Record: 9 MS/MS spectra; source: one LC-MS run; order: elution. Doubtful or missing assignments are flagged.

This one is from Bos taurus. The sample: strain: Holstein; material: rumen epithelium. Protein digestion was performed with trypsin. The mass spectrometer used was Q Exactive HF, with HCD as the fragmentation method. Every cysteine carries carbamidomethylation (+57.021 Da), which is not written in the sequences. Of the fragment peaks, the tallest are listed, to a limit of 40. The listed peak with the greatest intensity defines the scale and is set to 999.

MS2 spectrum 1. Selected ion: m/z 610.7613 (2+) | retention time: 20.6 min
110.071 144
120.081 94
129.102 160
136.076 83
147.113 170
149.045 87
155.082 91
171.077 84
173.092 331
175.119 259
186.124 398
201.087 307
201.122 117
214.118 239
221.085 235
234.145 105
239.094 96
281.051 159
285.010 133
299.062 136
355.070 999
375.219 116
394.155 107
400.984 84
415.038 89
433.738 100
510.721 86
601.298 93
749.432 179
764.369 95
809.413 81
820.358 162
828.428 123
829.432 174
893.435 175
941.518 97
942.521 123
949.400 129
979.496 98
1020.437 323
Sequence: AEAESWYQSK with a sodium ion in place of a proton (+21.982 Da); the site is not settled
Estimated probability: 40%
Also possible: -
Precursor neutral mass: 1219.508 Da
Interpreted peaks: 173.092 is a2; 1020.437 is y8; 201.087 is b2; 147.113 is y1; 129.102 is y1-H2O; 949.400 is y7; 234.145 is y2; 510.721 is y8(2+); 136.076 is immonium Y

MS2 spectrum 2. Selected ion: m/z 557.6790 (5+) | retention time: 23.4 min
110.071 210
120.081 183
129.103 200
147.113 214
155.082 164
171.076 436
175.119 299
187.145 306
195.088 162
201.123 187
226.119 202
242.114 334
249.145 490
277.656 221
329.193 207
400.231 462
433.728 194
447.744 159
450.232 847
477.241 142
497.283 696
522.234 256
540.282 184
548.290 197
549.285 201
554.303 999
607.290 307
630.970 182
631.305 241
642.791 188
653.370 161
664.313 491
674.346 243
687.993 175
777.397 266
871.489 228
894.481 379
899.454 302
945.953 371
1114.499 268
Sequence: GHNGLQGLP[Oxidation]GLAGHHGDQGAP[Oxidation]GAVGPAGPR
Estimated probability: 35%
Also possible: -
Precursor neutral mass: 2783.359 Da
Interpreted peaks: 554.303 is y6; 497.283 is y5; 664.313 is b7; 249.145 is y5(2+); 400.231 is y4; 171.076 is P[Oxidation]G internal; 894.481 is y10; 945.953 is b20(2+); 242.114 is GAP[Oxidation] internal; 607.290 is b6; 175.119 is y1; 777.397 is b8; 631.305 is b20(3+) isotope; 277.656 is y6(2+); 110.071 is immonium H; 329.193 is y3; 226.119 is GPA internal; 630.970 is b20(3+); 155.082 is GP internal; 195.088 is b2; 653.370 is y7; 447.744 is y10(2+)

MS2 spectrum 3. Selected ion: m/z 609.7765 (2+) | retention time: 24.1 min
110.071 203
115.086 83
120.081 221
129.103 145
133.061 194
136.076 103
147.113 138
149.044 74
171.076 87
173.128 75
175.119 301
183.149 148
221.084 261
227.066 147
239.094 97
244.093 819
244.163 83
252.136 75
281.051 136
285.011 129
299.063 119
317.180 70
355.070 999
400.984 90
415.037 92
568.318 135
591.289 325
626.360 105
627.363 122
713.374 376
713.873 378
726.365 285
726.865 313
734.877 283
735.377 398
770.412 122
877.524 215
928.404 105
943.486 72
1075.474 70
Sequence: AAFSCFHYSK picked at isotope +1
Estimated probability: 60%
Also possible: -
Precursor neutral mass: 1217.538 Da (M+1 peak)
Interpreted peaks: 120.081 is immonium F; 110.071 is immonium H; 129.103 is y1-H2O; 147.113 is y1; 928.404 is y7; 136.076 is immonium Y; 115.086 is a2; 1075.474 is y8

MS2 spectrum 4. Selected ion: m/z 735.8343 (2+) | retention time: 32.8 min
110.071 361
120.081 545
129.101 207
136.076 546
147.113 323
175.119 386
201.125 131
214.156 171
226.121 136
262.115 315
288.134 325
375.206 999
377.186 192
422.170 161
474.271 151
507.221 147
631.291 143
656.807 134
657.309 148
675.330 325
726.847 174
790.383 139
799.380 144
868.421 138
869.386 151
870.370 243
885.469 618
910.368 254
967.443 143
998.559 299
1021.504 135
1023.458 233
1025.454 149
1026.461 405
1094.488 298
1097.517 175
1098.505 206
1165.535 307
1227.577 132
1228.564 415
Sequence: GTFAALSELHCDK with a sodium ion in place of a proton (+21.982 Da) (unlocalised)
Estimated probability: 90%
Also possible: -
Precursor neutral mass: 1469.654 Da
Interpreted peaks: 120.081 is immonium F; 110.071 is immonium H; 288.134 is b3-H2O; 147.113 is y1; 1165.535 is y10; 1094.488 is y9; 910.368 is y7; 1023.458 is y8; 129.101 is y1-H2O; 377.186 is b4; 422.170 is y3; 657.309 is y11(2+) isotope; 656.807 is y11(2+)

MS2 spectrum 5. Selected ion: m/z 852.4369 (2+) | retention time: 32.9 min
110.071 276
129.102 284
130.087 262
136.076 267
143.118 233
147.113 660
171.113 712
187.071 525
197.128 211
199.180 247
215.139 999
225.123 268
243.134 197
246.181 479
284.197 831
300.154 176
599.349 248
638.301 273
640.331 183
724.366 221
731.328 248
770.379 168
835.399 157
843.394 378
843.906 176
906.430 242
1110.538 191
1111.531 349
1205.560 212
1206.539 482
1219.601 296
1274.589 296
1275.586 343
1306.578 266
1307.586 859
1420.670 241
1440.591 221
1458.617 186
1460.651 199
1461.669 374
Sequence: AVLITGCDSGFGHGLAK picked at isotope +1
Estimated probability: 65%
Also possible: -
Precursor neutral mass: 1702.859 Da (M+1 peak)
Interpreted peaks: 1307.586 is y13 isotope; 284.197 is b3; 171.113 is b2; 147.113 is y1; 129.102 is y1-H2O; 110.071 is immonium H; 1306.578 is y13; 130.087 is y1-NH3; 143.118 is a2

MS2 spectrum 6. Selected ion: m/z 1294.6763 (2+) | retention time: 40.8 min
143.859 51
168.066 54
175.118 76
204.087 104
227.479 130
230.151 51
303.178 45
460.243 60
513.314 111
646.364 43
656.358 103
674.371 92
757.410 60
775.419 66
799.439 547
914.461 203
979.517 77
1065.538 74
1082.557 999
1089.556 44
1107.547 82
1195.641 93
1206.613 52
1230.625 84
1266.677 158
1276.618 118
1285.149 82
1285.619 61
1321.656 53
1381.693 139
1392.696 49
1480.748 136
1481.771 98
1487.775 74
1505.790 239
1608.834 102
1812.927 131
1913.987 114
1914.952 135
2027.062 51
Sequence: TKTETITGFQVDAIPAN[Deamidated]GQTPIQR picked at isotope +1
Estimated probability: 90%
Also possible: -
PTMs: deamidation on N17
Chemical formula: C112H183N31O39
Explained intensity: 83%
Bonds covered: 16 of 23
Precursor neutral mass: 2587.338 Da (M+1 peak)
Residues whose order the peaks leave open: T1-K2, T3-E4, G8-F9, P15-A16, G18-T20, P21-I22
Interpreted peaks: 1082.557 is y10; 799.439 is y7; 1505.790 is b14; 914.461 is y8; 1266.677 is y12; 1381.693 is y13; 1480.748 is y14; 1812.927 is y17; 1913.987 is y18; 513.314 is y4; 656.358 is b6-H2O; 1608.834 is y15; 1195.641 is y11; 674.371 is b6; 1107.547 is b10; 1285.149 is parent-H2O(2+); 979.517 is b9; 175.118 is y1; 1487.775 is b14-H2O; 1065.538 is y10-NH3; 775.419 is b7; 460.243 is b4; 757.410 is b7-H2O; 1321.656 is b12; 1206.613 is b11; 230.151 is b2; 2027.062 is y19; 1392.696 is b13; 303.178 is y2; 1089.556 is b10-H2O

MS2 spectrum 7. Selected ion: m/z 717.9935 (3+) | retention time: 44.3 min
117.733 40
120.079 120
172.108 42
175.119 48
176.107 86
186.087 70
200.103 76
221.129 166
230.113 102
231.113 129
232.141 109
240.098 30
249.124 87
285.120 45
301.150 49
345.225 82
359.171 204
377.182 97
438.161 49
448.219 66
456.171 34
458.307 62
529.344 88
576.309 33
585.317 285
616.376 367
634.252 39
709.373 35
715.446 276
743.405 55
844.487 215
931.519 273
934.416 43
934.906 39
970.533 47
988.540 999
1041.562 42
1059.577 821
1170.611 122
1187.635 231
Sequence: unidentified
Precursor neutral mass: 2150.959 Da

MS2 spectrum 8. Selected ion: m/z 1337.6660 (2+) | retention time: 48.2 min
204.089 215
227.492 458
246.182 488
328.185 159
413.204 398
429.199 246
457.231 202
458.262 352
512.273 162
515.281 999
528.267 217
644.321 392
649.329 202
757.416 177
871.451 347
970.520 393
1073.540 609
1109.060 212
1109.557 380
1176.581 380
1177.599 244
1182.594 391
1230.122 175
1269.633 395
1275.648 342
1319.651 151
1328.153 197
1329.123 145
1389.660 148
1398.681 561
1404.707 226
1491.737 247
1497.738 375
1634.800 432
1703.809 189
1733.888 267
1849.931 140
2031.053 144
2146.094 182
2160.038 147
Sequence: VDLEAPSLDVHVESPDVNIEGPDVK picked at isotope +1
Estimated probability: 99%
Also possible: -
PTMs: none
Chemical formula: C116H185N29O43
Explained intensity: 85%
Bonds covered: 17 of 24
Precursor neutral mass: 2673.317 Da (M+1 peak)
Residues whose order the peaks leave open: V1-D2, P6-D9, P15-D16, P22-D23, V24-K25
Interpreted peaks: 515.281 is y5; 1073.540 is y20(2+); 1398.681 is y13; 246.182 is y2; 1634.800 is y15; 413.204 is PSLD internal; 1269.633 is y12; 970.520 is y9; 644.321 is y6; 1182.594 is y11; 1176.581 is b11; 1109.557 is y21(2+) isotope; 1497.738 is y14; 458.262 is y4; 871.451 is y8; 1275.648 is b12; 1733.888 is y16; 1491.737 is b14; 429.199 is DLEA internal; 1404.707 is b13; 528.267 is b5; 1109.060 is y21(2+); 457.231 is b4; 649.329 is PSLDVH internal; 1328.153 is parent-H2O(2+); 1703.809 is b16; 2146.094 is y20; 757.416 is y7; 1230.122 is y23(2+); 512.273 is PSLDV internal; 328.185 is b3

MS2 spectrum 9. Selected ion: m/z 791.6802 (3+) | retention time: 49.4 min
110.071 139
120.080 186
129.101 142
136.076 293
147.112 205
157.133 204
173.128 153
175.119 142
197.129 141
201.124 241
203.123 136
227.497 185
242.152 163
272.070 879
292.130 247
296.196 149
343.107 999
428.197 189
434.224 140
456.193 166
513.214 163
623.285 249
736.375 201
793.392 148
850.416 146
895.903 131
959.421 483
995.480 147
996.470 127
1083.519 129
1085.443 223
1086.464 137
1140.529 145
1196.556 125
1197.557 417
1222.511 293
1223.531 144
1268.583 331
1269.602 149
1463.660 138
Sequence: CQ[Ammonia-loss]AIGAYYIQHTCFQDESAK
Estimated probability: 40%
Also possible: -
Precursor neutral mass: 2372.019 Da
Interpreted peaks: 343.107 is b3; 272.070 is b2; 959.421 is y16(2+); 136.076 is immonium Y; 1222.511 is y10; 292.130 is GAY internal; 201.124 is y2-NH3; 1085.443 is y9; 147.112 is y1; 428.197 is a4; 120.080 is immonium F; 456.193 is b4; 513.214 is b5; 242.152 is IQ internal; 129.101 is y1-H2O; 434.224 is y4; 110.071 is immonium H; 1463.660 is y12